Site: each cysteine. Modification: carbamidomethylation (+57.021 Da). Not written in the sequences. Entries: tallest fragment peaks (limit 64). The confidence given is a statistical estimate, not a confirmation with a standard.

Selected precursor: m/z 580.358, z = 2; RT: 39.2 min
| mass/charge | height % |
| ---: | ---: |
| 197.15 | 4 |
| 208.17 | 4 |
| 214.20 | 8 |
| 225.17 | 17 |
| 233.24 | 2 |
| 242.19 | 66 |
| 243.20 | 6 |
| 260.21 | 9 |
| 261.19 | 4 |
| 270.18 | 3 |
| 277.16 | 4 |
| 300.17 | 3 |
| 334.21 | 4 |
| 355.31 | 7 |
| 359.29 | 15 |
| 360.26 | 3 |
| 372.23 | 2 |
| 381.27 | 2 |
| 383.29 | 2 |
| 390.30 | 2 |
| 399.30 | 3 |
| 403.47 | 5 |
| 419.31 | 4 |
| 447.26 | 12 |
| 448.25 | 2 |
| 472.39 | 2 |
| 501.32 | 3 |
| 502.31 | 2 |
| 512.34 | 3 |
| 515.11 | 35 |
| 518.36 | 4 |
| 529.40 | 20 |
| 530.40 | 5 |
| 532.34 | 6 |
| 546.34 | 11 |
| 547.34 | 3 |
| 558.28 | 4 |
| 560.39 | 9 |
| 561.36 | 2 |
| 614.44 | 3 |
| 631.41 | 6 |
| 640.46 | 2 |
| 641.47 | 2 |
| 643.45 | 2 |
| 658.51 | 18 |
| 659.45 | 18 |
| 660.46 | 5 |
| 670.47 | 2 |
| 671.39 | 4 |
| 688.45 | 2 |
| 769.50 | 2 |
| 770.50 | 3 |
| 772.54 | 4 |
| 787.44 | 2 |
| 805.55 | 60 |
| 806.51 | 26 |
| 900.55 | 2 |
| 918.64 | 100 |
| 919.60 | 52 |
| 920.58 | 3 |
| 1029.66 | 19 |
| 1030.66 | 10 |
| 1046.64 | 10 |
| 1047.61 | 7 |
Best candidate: IQIFEGIVLK (99%)
PTMs: none; Formula: C56H94N12O14; Calculated mass: 1158.7012 Da; Share of listed intensity explained: 78%; Bond coverage: 8 of 9; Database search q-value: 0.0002
Identified fragments:
214.20,a2
225.17,b2-NH3
242.19,b2
260.21,y2
355.31,b3
359.29,y3
360.26,y3 M+1
403.47,y7(2+)
472.39,y4
502.31,b4
512.34,y5-NH3
515.11,y9-H2O(2+)
529.40,y5
530.40,y5 M+1
614.44,b5-NH3
631.41,b5
640.46,y6-H2O
658.51,y6
670.47,b6-H2O
671.39,b6-NH3
688.45,b6
787.44,y7-H2O
805.55,y7
806.51,y7 M+1
918.64,y8
919.60,y8 M+1
1029.66,y9-NH3
1030.66,y9-NH3 M+1
1046.64,y9
1047.61,y9 M+1

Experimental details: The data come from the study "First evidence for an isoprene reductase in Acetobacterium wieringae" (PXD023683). Experimental condition: organism: enrichment culture (Acetobacterium wieringae and Comamonas sp.); material: cells; medium: H2/bicarbonate minimal medium; treatment: isoprene; time: 10 days. The protein sample was treated with trypsin for digestion. Instrument used: Orbitrap Fusion Lumos. Fragmentation used: HCD. Low-resolution MS/MS; allow 0.5 m/z on fragment masses.